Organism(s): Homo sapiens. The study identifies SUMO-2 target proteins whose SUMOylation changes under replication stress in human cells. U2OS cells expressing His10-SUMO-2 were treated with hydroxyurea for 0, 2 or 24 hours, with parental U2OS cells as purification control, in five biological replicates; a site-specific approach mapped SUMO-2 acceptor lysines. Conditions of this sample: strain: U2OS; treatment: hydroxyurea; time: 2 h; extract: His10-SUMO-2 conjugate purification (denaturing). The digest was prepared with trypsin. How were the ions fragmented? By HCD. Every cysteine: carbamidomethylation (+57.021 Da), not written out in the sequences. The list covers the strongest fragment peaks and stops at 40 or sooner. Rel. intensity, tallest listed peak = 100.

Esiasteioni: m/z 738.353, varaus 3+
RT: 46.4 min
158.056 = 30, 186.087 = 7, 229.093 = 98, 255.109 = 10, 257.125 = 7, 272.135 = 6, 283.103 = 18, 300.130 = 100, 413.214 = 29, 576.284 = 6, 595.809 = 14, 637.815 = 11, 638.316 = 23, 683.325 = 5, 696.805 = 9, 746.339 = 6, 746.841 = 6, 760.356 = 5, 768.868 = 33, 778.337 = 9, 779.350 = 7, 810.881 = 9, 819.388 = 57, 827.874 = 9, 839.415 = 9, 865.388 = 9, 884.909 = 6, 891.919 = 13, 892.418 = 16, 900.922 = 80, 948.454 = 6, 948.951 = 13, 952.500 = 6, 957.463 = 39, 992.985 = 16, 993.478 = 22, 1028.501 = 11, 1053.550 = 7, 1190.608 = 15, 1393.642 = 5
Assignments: 158.056 -> b(1), 229.093 -> b(2), 272.135 -> a(3), 283.103 -> b(3)-NH3, 300.130 -> b(3), 413.214 -> b(4), 576.284 -> b(5), 595.809 -> y(9)(2+), 683.325 -> y(5), 760.356 -> y(13)-NH3(2+), 768.868 -> y(13)(2+), 810.881 -> y(14)-NH3(2+), 819.388 -> y(14)(2+), 839.415 -> y(6), 891.919 -> y(15)-H2O(2+), 892.418 -> y(15)-H2O(2+) M+1, 900.922 -> y(15)(2+), 948.454 -> y(16)-H2O(2+), 948.951 -> y(16)-NH3(2+), 952.500 -> y(7), 957.463 -> y(16)(2+), 992.985 -> y(17)(2+), 993.478 -> y(17)(2+) M+1, 1028.501 -> y(18)(2+), 1053.550 -> y(8), 1190.608 -> y(9)
Best hit: [+43.0058]-NAALYTGSSDHTIRCYNVK
Posterior probability: 99%
Mods: carbamylation on the N-terminus
Share of listed intensity explained: 84%
Bonds covered: 11 of 18
Source protein: Zinc finger protein 106 (ZNF106, Q9H2Y7)
Protein's organism: Homo sapiens
Observed mass: 2212.037 Da